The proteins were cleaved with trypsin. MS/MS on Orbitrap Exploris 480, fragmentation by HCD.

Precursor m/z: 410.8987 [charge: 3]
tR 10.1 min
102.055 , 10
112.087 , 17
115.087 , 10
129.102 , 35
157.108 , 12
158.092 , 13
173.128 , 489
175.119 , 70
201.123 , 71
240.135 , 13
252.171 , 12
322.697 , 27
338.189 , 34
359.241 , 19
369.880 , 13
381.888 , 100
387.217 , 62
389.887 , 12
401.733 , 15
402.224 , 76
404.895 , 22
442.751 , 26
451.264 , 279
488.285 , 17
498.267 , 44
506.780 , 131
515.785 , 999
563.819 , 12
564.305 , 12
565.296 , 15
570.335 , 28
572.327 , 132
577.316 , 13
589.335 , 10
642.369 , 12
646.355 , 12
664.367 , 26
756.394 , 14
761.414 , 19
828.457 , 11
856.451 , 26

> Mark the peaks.
mz,ion
102.055,immonium E
112.087,immonium R-NH3
157.108,y1-H2O
158.092,y1-NH3
173.128,a2
175.119,y1
201.123,b2
322.697,y5^2+
359.241,y3
381.888,y9^3+
387.217,y6^2+
404.895,prec-H2O^3+
442.751,y7-NH3^2+
451.264,y7^2+
488.285,y4
506.780,y8-H2O^2+
515.785,y8^2+
563.819,y9-NH3^2+
572.327,y9^2+
756.394,y6-NH3

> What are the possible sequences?
1. SLEKEREALR (99%)